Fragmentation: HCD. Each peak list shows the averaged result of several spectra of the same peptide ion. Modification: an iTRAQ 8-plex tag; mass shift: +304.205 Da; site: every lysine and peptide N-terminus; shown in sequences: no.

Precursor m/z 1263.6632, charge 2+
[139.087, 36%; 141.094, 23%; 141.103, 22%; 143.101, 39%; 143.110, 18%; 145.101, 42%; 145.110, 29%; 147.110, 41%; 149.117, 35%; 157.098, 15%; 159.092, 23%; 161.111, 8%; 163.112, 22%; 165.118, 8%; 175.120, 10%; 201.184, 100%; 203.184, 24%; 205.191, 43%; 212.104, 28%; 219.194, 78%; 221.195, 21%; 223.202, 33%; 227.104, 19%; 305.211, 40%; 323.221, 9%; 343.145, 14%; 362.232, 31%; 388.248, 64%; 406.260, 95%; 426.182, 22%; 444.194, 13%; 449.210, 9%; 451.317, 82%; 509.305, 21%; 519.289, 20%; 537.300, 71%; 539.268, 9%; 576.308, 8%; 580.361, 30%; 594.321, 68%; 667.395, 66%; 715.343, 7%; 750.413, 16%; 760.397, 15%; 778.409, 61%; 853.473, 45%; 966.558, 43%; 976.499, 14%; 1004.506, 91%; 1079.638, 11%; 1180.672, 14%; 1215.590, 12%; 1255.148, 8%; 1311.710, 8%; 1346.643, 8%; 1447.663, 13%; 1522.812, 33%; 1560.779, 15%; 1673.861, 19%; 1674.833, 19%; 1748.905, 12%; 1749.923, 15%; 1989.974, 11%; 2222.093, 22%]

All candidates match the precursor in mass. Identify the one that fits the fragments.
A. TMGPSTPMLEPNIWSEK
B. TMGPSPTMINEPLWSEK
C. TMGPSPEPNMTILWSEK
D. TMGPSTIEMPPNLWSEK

Which one? C, TMGPSPEPNMTILWSEK. Matches among the b and y ions: 14 for A, 14 for B, 21 for C and 13 for D.

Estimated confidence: high, 99%
Peak assignments: 159.092: imm(W); 212.104: int(PN); 227.104: int(PE); 305.211: tag ion; 343.145: int(PNM); 406.260: b1; 444.194: int(PNMT); 451.317: y1; 509.305: a2; 519.289: b2-H2O; 537.300: b2; 576.308: b3-H2O; 580.361: y2; 594.321: b3; 667.395: y3; 750.413: a5; 760.397: b5-H2O; 778.409: b5; 853.473: y4; 966.558: y5; 976.499: a7; 1004.506: b7; 1079.638: y6; 1180.672: y7; 1215.590: b9; 1255.148: precursor-NH3²⁺; 1311.710: y8; 1346.643: b10; 1447.663: b11; 1522.812: y10; 1560.779: b12; 1673.861: b13; 1748.905: y12; 1749.923: y12 isotope; 1989.974: y15